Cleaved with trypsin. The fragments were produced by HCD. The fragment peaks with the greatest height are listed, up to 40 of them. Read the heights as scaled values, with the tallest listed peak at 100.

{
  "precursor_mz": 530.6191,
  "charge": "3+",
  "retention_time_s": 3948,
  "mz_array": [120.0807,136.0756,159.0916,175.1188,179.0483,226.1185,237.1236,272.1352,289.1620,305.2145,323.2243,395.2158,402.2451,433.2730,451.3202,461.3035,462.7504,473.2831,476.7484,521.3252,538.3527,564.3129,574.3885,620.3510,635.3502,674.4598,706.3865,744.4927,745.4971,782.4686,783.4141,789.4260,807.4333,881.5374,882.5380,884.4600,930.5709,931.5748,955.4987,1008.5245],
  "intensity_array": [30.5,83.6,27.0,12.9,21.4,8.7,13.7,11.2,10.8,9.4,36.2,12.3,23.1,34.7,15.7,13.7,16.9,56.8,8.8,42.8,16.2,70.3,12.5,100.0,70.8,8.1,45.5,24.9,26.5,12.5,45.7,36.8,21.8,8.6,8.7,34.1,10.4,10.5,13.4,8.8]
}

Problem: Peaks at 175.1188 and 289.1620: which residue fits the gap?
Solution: Gap 114.0432: asparagine (N), residue mass 114.0429.

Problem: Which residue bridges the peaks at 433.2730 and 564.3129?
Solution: Measured gap 131.0399 versus residue mass 131.0405: a match to methionine (M).

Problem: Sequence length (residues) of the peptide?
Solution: It has 12 residues.

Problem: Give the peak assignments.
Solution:
ion	m/z
y1 +R	175.1188
y2 +N	289.1620
y3 +L	402.2451
y4 +A	473.2831
y5 +F	620.3510
y6 +Y	783.4141
y7 +T	884.4600
y8 +A	955.4987
b2 +[TMTpro]-GA	433.2730
b3 +M	564.3129
b4 +A	635.3502
b5 +A	706.3865
b6 +T	807.4333
y2-17	272.1352
y9-18	1008.5245
b6-18	789.4260
imm F	120.0807
imm Y	136.0756
cleaved tag	305.2145

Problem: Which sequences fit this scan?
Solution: [TMTpro]-GAMAATYFALNR, probability 0.99

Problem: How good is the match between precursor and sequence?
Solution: Theoretical m/z = 530.6192, thus error = -0.1 ppm.

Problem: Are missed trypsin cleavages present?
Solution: No missed sites.